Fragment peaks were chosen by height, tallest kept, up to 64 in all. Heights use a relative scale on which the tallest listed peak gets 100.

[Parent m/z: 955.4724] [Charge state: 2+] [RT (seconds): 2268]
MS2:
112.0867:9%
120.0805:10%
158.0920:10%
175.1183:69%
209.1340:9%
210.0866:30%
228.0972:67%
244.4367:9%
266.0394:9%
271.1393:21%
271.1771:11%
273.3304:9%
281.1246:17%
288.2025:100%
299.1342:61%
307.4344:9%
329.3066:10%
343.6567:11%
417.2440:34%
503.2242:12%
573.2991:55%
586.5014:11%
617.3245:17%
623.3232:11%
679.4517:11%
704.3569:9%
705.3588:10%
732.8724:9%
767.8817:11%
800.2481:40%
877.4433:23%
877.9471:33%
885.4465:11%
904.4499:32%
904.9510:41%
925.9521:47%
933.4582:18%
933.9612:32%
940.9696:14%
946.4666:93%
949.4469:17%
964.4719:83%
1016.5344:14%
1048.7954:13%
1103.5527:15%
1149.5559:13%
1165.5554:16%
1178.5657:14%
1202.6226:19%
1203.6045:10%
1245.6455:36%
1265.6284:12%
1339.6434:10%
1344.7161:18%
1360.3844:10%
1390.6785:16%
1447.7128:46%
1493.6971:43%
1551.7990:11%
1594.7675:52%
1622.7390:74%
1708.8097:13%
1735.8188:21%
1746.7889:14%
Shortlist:
* [Acetyl]-NAAFGSTVRPYSAEELR (85%)
* another sequence or form (15%)
Calculated monoisotopic mass: 1908.9330 Da
Precursor mass error: -1.4 ppm
Cleavages seen: 11 of 16
Peak annotations:
m/z 112.0867: immonium R-NH3
m/z 120.0805: immonium F
m/z 158.0920: y1-NH3
m/z 175.1183: y1
m/z 210.0866: b2-H2O
m/z 228.0972: b2
m/z 271.1393: a3
m/z 271.1771: y2-NH3
m/z 281.1246: b3-H2O
m/z 288.2025: y2
m/z 299.1342: b3
m/z 417.2440: y3
m/z 503.2242: b5
m/z 617.3245: y5
m/z 704.3569: y6
m/z 732.8724: y13++
m/z 877.4433: y16++
m/z 877.9471: y16++ isotope
m/z 946.4666: b9
m/z 964.4719: y8
m/z 1103.5527: y9-NH3
m/z 1202.6226: y10-NH3
m/z 1447.7128: y13-NH3
m/z 1493.6971: b14
m/z 1594.7675: y14-NH3
m/z 1622.7390: b15
m/z 1735.8188: b16

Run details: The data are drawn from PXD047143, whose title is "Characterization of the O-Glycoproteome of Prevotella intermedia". The sample is from Prevotella intermedia ATCC 25611 = DSM 20706. Sample conditions: strain: ATCC 25611. The peptides result from digestion with trypsin. MS/MS acquired on Orbitrap Fusion Lumos.